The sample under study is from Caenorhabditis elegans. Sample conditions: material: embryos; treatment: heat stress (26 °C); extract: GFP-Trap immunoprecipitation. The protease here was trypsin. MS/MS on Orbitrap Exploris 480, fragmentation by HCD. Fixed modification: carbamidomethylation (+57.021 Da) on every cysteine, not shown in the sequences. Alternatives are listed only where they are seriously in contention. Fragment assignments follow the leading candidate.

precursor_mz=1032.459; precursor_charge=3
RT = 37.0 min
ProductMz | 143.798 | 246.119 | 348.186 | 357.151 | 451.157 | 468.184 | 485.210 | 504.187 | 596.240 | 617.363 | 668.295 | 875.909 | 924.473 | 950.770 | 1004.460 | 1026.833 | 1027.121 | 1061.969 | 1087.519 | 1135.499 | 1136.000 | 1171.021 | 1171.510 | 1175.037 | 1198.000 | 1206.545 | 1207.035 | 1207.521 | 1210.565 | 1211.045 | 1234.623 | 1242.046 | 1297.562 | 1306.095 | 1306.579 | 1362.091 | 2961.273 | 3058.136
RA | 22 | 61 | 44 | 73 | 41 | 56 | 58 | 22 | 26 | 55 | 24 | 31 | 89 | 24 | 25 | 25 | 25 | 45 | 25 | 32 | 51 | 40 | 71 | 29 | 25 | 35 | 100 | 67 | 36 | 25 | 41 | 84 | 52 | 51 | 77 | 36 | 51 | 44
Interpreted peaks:
924.47,y9
1242.05,y23²⁺
357.15,b4
485.21,b5
468.18,b5-NH3
617.36,y6
1297.56,y24-NH3²⁺
1306.10,y24²⁺
1136.00,y20²⁺ isotope
1061.97,y19²⁺
348.19,y3
1234.62,y11
1171.02,y21²⁺
1206.55,y22²⁺
1135.50,y20²⁺
875.91,y16²⁺
596.24,b6-NH3
1198.00,y22-NH3²⁺
1004.46,y18²⁺
Ranked matches: {"GGNQQQAAAM[Oxidation]DQEDASKDFYGSYGLVNSK": "90%"}
Mods: oxidation on M10; Formula: C129H195N37O50S; Calculated monoisotopic mass: 3094.3574 Da; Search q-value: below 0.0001; Order not shown by the fragments: G1-Q4, Q12-E13, D14-D18, F19-Y20, G21-Y23, G24-V26, N27-K29